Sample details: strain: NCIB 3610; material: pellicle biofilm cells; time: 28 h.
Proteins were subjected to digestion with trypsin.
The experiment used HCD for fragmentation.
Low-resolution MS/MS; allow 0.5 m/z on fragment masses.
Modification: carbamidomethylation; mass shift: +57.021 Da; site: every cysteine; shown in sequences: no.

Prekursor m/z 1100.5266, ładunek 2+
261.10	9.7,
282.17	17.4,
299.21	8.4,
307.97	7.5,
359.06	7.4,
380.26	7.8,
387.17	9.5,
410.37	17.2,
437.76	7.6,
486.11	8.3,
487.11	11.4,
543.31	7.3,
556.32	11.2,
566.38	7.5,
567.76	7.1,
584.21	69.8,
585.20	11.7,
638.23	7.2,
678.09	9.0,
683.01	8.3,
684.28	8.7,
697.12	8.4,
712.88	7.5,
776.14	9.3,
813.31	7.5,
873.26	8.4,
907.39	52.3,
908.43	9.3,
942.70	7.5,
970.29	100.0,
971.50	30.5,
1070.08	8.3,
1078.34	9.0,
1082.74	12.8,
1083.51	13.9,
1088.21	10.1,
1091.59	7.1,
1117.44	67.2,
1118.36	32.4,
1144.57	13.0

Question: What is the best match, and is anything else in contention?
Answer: TLGDPYEGHIFPCEPQALR - almost certain, 99%

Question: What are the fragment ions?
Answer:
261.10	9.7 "unknown",
282.17	17.4 "unknown",
299.21	8.4 "unknown",
307.97	7.5 "unknown",
359.06	7.4 "unknown",
380.26	7.8 "unknown",
387.17	9.5 "b4",
410.37	17.2 "unknown",
437.76	7.6 "unknown",
486.11	8.3 "unknown",
487.11	11.4 "y4",
543.31	7.3 "unknown",
556.32	11.2 "unknown",
566.38	7.5 "y5-H2O",
567.76	7.1 "unknown",
584.21	69.8 "y5",
585.20	11.7 "y5 M+1",
638.23	7.2 "unknown",
678.09	9.0 "unknown",
683.01	8.3 "unknown",
684.28	8.7 "y11^2",
697.12	8.4 "unknown",
712.88	7.5 "y12^2",
776.14	9.3 "b7",
813.31	7.5 "unknown",
873.26	8.4 "y7",
907.39	52.3 "y15^2",
908.43	9.3 "unknown",
942.70	7.5 "unknown",
970.29	100.0 "y8 or b9",
971.50	30.5 "unknown",
1070.08	8.3 "unknown",
1078.34	9.0 "unknown",
1082.74	12.8 "unknown",
1083.51	13.9 "b10",
1088.21	10.1 "unknown",
1091.59	7.1 "parent-H2O^2",
1117.44	67.2 "y9",
1118.36	32.4 "y9 M+1",
1144.57	13.0 "unknown"

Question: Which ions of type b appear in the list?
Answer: b4, b7 and b10.

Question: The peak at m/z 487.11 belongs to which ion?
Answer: Identity of m/z 487.11: y4 - the last 4 residues (QALR), charge 1+.